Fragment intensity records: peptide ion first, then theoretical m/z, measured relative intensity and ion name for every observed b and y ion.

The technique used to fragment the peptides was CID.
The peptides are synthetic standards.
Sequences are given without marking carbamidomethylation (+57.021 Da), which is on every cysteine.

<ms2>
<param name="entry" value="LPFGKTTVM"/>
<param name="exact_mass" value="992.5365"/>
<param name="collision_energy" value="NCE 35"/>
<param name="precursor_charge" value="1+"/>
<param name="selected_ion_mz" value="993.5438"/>
<mz>350.17 358.21 415.23 451.22 543.33 579.32 636.34 644.38 745.42 783.41 844.49 880.46</mz>
<I>1 18 28 5 201 24 84 88 144 47 1000 43</I>
<label>"y(3)" "b(3)" "b(4)" "y(4)" "b(5)" "y(5)" "y(6)" "b(6)" "b(7)" "y(7)" "b(8)" "y(8)"</label>
</ms2>

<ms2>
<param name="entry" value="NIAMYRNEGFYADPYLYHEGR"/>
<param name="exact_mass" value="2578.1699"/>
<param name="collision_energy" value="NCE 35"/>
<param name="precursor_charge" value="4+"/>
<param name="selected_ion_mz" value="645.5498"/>
<mz>221.11 228.13 232.14 249.62 299.17 313.16 331.16 345.51 361.18 375.19 407.53 430.21 432.21 461.88 469.23 496.73 498.24 510.91 517.76 525.25 572.93 575.27 593.28 598.78 610.79 610.94 661.31 680.31 692.32 715.83 717.33 740.34 749.38 761.01 773.34 774.39 783.35 794.36 802.36 822.38 858.89 863.42 903.40 915.91 937.45 992.46 1034.51 1041.47 1049.48 1075.49 1141.01 1149.53 1174.53 1176.53 1196.55 1220.57 1383.63</mz>
<I>4 371 15 12 169 20 14 10 21 18 18 68 24 126 20 122 80 80 752 52 45 176 50 356 542 542 45 64 724 45 530 15 18 1000 145 86 31 336 26 53 18 76 30 70 15 16 43 6 40 7 3 14 2 1 41 6 1</I>
<label>"y(5)^3" "b(2)" "y(2)" "y(4)^2" "b(3)" "y(7)^3" "y(5)^2" "y(8)^3" "y(3)" "b(6)^2" "y(10)^3" "b(4)" "b(7)^2" "y(11)^3" "y(7)^2" "b(8)^2" "y(4)" "y(12)^3" "y(8)^2" "b(9)^2" "y(14)^3" "y(9)^2" "b(5)" "b(10)^2" "y(10)^2" "y(15)^3" "y(5)" "b(11)^2" "y(11)^2" "b(12)^2" "y(17)^3" "b(18)^3" "b(6)" "y(18)^3" "b(13)^2" "y(6)" "b(19)^3" "y(13)^2" "b(20)^3" "y(20)^3" "y(14)^2" "b(7)" "b(15)^2" "y(15)^2" "y(7)" "b(8)" "y(8)" "b(17)^2" "b(9)" "y(17)^2" "y(18)^2" "y(9)" "b(19)^2" "y(19)^2" "b(10)" "y(10)" "y(11)"</label>
</ms2>

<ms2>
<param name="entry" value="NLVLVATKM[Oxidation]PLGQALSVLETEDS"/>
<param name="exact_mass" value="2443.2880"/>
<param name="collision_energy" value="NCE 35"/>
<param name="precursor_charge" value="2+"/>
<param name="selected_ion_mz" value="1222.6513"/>
<mz>440.29 451.17 539.36 580.21 610.39 627.37 691.40 693.29 711.44 726.92 783.46 792.36 826.97 839.53 867.43 876.51 879.39 917.96 953.48 986.57 992.48 997.57 1003.01 1048.10 1059.55 1063.52 1083.62 1112.62 1165.63 1170.13 1191.57 1196.71 1248.60 1253.73 1361.68 1452.82 1458.73 1565.91 1652.94 1733.86 1752.01 1905.95 1994.14</mz>
<I>67 52 72 137 122 42 69 367 192 79 63 177 165 144 139 131 312 157 143 328 127 97 71 207 166 359 316 286 183 407 1000 778 103 56 98 87 227 250 94 58 146 37 15</I>
<label>"b(4)" "y(4)" "b(5)" "y(5)" "b(6)" "b(12)^2" "b(13)^2" "y(6)" "b(7)" "b(14)^2" "b(15)^2" "y(7)" "b(16)^2" "b(8)" "y(16)^2" "b(17)^2" "y(8)" "y(17)^2" "y(18)^2" "b(9)" "y(9)" "b(19)^2" "y(19)^2" "b(20)^2" "y(20)^2" "y(10)" "b(10)" "b(21)^2" "y(22)^2" "b(22)^2" "y(11)" "b(11)" "y(12)" "b(12)" "y(13)" "b(14)" "y(14)" "b(15)" "b(16)" "y(16)" "b(17)" "y(18)" "b(19)"</label>
</ms2>

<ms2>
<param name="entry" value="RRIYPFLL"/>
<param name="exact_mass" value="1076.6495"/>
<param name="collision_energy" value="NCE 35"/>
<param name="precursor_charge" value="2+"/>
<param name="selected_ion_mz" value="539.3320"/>
<mz>245.19 295.18 313.21 343.71 392.25 417.24 426.29 461.28 473.78 489.31 589.36 652.37 686.41 765.45 833.48 921.56 946.56</mz>
<I>235 45 51 84 19 604 214 22 1000 181 126 103 12 8 142 28 24</I>
<label>"y(2)" "b(4)^2" "b(2)" "b(5)^2" "y(3)" "b(6)^2" "b(3)" "y(7)^2" "b(7)^2" "y(4)" "b(4)" "y(5)" "b(5)" "y(6)" "b(6)" "y(7)" "b(7)"</label>
</ms2>

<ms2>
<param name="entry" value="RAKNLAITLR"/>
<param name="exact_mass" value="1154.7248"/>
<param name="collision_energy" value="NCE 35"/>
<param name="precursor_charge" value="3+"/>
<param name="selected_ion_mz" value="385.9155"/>
<mz>175.12 195.13 228.15 235.65 251.67 287.19 288.20 292.19 327.71 343.73 356.24 389.25 434.77 464.80 470.28 491.31 500.32 502.33 573.37 583.37 654.40 686.46 767.49 800.50 868.54</mz>
<I>100 3 73 28 30 8 74 185 315 23 154 34 19 9 83 8 15 1000 405 47 45 37 2 5 1</I>
<label>"y(1)" "y(3)^2" "b(2)" "b(4)^2" "y(4)^2" "y(5)^2" "y(2)" "b(5)^2" "b(6)^2" "y(6)^2" "b(3)" "y(3)" "b(8)^2" "y(8)^2" "b(4)" "b(9)^2" "y(9)^2" "y(4)" "y(5)" "b(5)" "b(6)" "y(6)" "b(7)" "y(7)" "b(8)"</label>
</ms2>

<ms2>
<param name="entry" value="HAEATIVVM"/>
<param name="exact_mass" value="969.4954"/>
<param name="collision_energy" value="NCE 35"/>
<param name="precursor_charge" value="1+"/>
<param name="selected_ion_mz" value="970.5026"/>
<mz>338.15 348.20 409.18 461.28 510.23 562.33 623.31 633.36 722.38 762.41 821.45 833.44</mz>
<I>14 2 34 1 50 4 331 13 763 8 1000 7</I>
<label>"b(3)" "y(3)" "b(4)" "y(4)" "b(5)" "y(5)" "b(6)" "y(6)" "b(7)" "y(7)" "b(8)" "y(8)"</label>
</ms2>

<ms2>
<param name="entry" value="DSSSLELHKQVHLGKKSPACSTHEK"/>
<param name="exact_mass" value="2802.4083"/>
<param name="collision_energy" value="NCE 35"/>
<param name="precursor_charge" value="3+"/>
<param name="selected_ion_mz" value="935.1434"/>
<mz>276.16 301.15 377.13 381.17 413.21 435.20 465.21 490.21 499.25 514.26 563.28 572.77 601.29 612.81 619.26 636.82 665.33 681.34 721.87 732.34 737.89 761.32 766.40 790.40 830.44 832.36 839.94 869.40 894.49 903.97 929.41 968.02 986.53 997.49 1016.45 1022.05 1036.54 1093.09 1102.07 1125.55 1144.54 1145.58 1157.61 1196.11 1214.15 1224.62 1264.64 1272.64 1329.66 1344.70 1361.68 1442.74 1474.76 1531.79 1579.80 1659.88 1806.93 1935.02</mz>
<I>19 8 5 3 73 4 7 31 8 62 7 51 117 7 66 28 74 98 219 52 333 120 226 265 827 100 252 269 1000 150 39 493 38 228 882 79 837 680 48 83 482 273 506 136 160 230 266 91 387 8 153 88 131 35 35 18 7 3</I>
<label>"y(2)" "y(5)^2" "b(4)" "y(6)^2" "y(3)" "b(8)^2" "y(8)^2" "b(5)" "b(9)^2" "y(4)" "b(10)^2" "y(10)^2" "y(5)" "b(11)^2" "b(6)" "y(11)^2" "y(12)^2" "b(12)^2" "y(13)^2" "b(7)" "b(13)^2" "y(6)" "b(14)^2" "y(14)^2" "b(15)^2" "y(7)" "y(15)^2" "b(8)" "b(16)^2" "y(16)^2" "y(8)" "y(17)^2" "b(18)^2" "b(9)" "y(9)" "b(19)^2" "y(18)^2" "y(19)^2" "b(20)^2" "b(10)" "y(10)" "b(21)^2" "y(20)^2" "b(22)^2" "y(21)^2" "b(11)" "b(23)^2" "y(11)" "y(12)" "y(24)^2" "b(12)" "y(13)" "b(13)" "b(14)" "y(14)" "b(15)" "y(16)" "y(17)"</label>
</ms2>

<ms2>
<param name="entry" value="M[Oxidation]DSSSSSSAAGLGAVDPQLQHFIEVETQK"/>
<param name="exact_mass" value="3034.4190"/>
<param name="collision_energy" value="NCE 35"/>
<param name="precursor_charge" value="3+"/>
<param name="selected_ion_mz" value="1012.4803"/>
<mz>350.10 367.19 376.22 437.13 497.27 505.26 524.17 565.80 604.33 611.20 686.37 698.23 733.37 750.40 785.26 798.92 846.46 856.44 905.97 927.34 941.49 970.00 993.53 1021.96 1026.54 1055.05 1090.57 1095.49 1097.44 1126.09 1130.58 1154.46 1169.61 1213.12 1216.56 1225.50 1256.64 1258.64 1266.09 1300.15 1324.57 1371.73 1387.19 1439.60 1444.70 1445.16 1499.79 1536.65 1596.84 1664.71 1711.86 1777.79 1810.93 1938.99</mz>
<I>39 8 26 30 7 43 22 15 55 57 36 29 60 46 44 1000 59 425 114 157 286 438 109 4 141 273 495 31 95 112 84 86 347 96 37 95 309 69 44 110 80 27 49 130 46 46 3 8 101 5 11 1 1 6</I>
<label>"b(3)" "y(6)^2" "y(3)" "b(4)" "y(8)^2" "y(4)" "b(5)" "y(9)^2" "y(5)" "b(6)" "y(11)^2" "b(7)" "y(6)" "y(12)^2" "b(8)" "y(13)^2" "y(7)" "y(14)^2" "y(15)^2" "b(10)" "y(16)^2" "y(17)^2" "y(8)" "b(21)^2" "y(18)^2" "y(19)^2" "y(20)^2" "b(22)^2" "b(12)" "y(21)^2" "y(9)" "b(13)" "y(22)^2" "y(23)^2" "b(24)^2" "b(14)" "y(24)^2" "y(10)" "b(25)^2" "y(25)^2" "b(15)" "y(11)" "y(27)^2" "b(16)" "y(28)^2" "b(28)^2" "y(12)" "b(17)" "y(13)" "b(18)" "y(14)" "b(19)" "y(15)" "y(17)"</label>
</ms2>

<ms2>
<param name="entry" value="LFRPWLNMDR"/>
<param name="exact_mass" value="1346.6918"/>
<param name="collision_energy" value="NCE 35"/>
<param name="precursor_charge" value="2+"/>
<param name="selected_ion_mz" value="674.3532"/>
<mz>261.16 290.15 350.70 407.24 417.26 421.19 464.26 466.23 514.31 544.28 587.30 617.81 648.31 700.39 813.48 834.39 927.52 931.45 1058.56 1087.55 1173.59 1234.61</mz>
<I>54 15 5 9 307 23 23 39 44 137 48 63 76 45 107 35 72 1000 60 11 752 6</I>
<label>"b(2)" "y(2)" "b(5)^2" "b(6)^2" "b(3)" "y(3)" "b(7)^2" "y(7)^2" "b(4)" "y(8)^2" "b(9)^2" "y(9)^2" "y(5)" "b(5)" "b(6)" "y(6)" "b(7)" "y(7)" "b(8)" "y(8)" "b(9)" "y(9)"</label>
</ms2>